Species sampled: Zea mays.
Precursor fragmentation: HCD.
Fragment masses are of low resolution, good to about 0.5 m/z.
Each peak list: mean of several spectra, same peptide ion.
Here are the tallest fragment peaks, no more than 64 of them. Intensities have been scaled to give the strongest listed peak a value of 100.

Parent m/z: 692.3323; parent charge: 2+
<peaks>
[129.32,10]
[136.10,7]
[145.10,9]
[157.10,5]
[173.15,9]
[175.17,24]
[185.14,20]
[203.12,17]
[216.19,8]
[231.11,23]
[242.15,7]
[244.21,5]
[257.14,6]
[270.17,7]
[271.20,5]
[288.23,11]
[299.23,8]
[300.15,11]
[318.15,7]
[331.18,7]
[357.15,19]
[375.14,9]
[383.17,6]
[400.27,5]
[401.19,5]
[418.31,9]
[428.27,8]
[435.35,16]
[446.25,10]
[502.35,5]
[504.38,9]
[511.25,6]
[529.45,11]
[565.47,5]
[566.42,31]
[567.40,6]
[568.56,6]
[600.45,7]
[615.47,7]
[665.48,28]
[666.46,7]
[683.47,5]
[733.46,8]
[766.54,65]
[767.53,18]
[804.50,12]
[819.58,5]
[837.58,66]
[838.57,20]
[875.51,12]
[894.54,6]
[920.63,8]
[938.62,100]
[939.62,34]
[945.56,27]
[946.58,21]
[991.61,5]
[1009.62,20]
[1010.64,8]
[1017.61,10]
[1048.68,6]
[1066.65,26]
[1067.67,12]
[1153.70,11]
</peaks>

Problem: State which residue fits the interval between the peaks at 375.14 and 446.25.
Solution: Subtraction gives 71.11, which matches the residue mass of alanine (A) (71.04).

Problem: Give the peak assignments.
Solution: 175.17 (y1), 288.23 (y2), 435.35 (y3), 566.42 (y4), 665.48 (y5), 766.54 (y6), 837.58 (y7), 938.62 (y8), 1009.62 (y9), 1066.65 (y10), 1153.70 (y11), 231.11 (b2), 318.15 (b3), 375.14 (b4), 446.25 (b5), 157.10 (y1-H2O), 819.58 (y7-H2O), 920.63 (y8-H2O), 991.61 (y9-H2O), 1048.68 (y10-H2O), 300.15 (b3-H2O), 357.15 (b4-H2O), 428.27 (b5-H2O), 600.45 (b7-H2O), 203.12 (a2), 418.31 (y3-NH3 or a5), 683.47 (parent-H2O^2), 567.40 (y4 isotope), 666.46 (y5 isotope), 767.53 (y6 isotope), 838.57 (y7 isotope), 939.62 (y8 isotope), 1010.64 (y9 isotope), 1067.67 (y10 isotope)

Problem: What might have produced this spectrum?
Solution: DDSGATATVMFLR, probability 99%

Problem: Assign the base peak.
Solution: m/z 938.62 is labelled y8, which refers to the last 8 residues (TATVMFLR), charge 1+.

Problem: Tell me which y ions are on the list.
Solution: y1, y2, y3, y4, y5, y6, y7, y8, y9, y10 and y11.

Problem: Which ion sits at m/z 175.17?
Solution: Identity of m/z 175.17: y1 - the last residue (R), charge 1+.

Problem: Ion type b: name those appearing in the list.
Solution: b2, b3, b4 and b5.